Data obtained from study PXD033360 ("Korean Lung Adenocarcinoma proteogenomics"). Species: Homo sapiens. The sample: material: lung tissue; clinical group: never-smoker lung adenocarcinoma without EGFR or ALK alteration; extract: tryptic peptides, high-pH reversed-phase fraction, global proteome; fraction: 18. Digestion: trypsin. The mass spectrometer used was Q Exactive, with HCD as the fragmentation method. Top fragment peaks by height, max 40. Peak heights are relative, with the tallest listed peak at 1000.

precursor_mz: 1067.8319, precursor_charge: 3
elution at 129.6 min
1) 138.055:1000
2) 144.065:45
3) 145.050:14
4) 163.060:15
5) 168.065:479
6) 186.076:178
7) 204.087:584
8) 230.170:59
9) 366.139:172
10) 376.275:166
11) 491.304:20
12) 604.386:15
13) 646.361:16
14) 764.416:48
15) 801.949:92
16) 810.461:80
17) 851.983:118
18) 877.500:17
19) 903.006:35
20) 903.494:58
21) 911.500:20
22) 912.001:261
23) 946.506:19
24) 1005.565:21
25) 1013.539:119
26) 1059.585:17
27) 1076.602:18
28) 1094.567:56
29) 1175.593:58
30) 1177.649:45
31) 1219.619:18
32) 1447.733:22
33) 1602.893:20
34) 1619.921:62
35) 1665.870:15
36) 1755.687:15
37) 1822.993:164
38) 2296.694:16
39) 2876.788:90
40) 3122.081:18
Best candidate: (+229.16)-N(+1581.56)VTAQIC(+57.02)IDK(+229.16)
How sure: probable, 90%
Theoretical neutral mass: 3200.4669 Da | Precursor mass error: +2.2 ppm | Source protein: Collagen alpha-1(VI) chain (COL6A1, P12109) | Species: Homo sapiens | Observed mass: 3200.474 Da
Annotation: 138.06 HexNAc fragment oxonium; 204.09 HexNAc oxonium; 168.07 HexNAc-2H2O oxonium; 912.00 Y1++; 186.08 HexNAc-H2O oxonium; 366.14 HexHexNAc oxonium; 376.28 y1; 1822.99 Y1; 1013.54 Y2++; 810.46 Y0++; 1619.92 Y0; 230.17 tag ion; 1175.59 Y4++; 1094.57 Y3++; 764.42 y4; 1177.65 y8; 144.07 HexNAc fragment oxonium; 1005.57 y6; 491.30 y2; 1076.60 y7; 1059.59 y7-NH3; 877.50 y5; 604.39 y3